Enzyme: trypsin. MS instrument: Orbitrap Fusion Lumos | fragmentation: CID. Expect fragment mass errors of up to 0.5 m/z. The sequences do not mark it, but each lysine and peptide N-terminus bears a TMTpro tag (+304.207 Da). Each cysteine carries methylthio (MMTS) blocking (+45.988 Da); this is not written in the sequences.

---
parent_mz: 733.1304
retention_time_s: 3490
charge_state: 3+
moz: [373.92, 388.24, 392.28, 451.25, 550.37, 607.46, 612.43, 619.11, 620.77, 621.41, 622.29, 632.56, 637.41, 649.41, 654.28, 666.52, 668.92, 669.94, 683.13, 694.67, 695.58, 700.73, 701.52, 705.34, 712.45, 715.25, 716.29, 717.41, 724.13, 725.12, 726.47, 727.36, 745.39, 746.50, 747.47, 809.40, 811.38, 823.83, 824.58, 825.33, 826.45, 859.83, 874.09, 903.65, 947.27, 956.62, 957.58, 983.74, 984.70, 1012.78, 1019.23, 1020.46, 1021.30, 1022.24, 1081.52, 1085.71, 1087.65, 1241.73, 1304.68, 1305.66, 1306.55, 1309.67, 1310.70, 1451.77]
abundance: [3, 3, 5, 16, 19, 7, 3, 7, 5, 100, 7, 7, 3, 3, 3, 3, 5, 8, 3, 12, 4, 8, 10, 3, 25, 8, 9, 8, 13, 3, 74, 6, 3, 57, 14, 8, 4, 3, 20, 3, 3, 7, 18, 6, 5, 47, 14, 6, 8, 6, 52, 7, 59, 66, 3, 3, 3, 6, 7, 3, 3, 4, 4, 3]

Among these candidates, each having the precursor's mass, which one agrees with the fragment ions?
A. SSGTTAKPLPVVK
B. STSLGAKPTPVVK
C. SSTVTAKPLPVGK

Answer: A
The counts of b and y ions that match are 19 for A, 13 for B and 8 for C.

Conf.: secure
Explained peaks: 373.92 (y4^2), 392.28 (b1), 451.25 (y1), 550.37 (y2), 621.41 (b7^2), 637.41 (b4), 649.41 (y3), 669.94 (b8^2), 694.67 (y7^2), 726.47 (b9^2), 746.50 (y4), 747.47 (y4+i), 809.40 (b6), 824.58 (b11^2), 874.09 (b12^2), 903.65 (y12^2), 956.62 (y6), 957.58 (y6+i), 1241.73 (b7), 1451.77 (b9)